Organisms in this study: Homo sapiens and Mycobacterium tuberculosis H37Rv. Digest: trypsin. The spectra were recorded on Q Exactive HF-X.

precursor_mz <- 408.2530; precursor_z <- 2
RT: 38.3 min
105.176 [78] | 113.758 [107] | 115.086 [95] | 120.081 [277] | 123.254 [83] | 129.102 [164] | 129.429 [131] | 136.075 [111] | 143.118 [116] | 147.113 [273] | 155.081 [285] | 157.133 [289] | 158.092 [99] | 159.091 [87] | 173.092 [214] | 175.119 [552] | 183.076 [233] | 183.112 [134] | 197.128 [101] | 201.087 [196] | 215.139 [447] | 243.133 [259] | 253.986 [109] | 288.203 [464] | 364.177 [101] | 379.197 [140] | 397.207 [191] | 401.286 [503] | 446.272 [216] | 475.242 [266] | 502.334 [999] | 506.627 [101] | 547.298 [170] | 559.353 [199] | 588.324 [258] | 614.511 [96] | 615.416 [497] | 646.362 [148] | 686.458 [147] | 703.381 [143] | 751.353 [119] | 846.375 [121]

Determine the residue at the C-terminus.
Arginine, written R.

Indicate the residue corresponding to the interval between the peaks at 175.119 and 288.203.
The gap amounts to 113.084; the matching residue is leucine or isoleucine (L/I) at residue mass 113.084.

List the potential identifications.
EALTLLR - 0.99

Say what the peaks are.
y1-NH3 = 158.092, a2 = 173.092, y1 = 175.119, b2-H2O = 183.076, int(LT-H2O) = 197.128, b2 = 201.087, int(LT) = 215.139, y2 = 288.203, b4-H2O = 397.207, y3 = 401.286, y4 = 502.334, y5 = 615.416, y6 = 686.458

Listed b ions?
b2.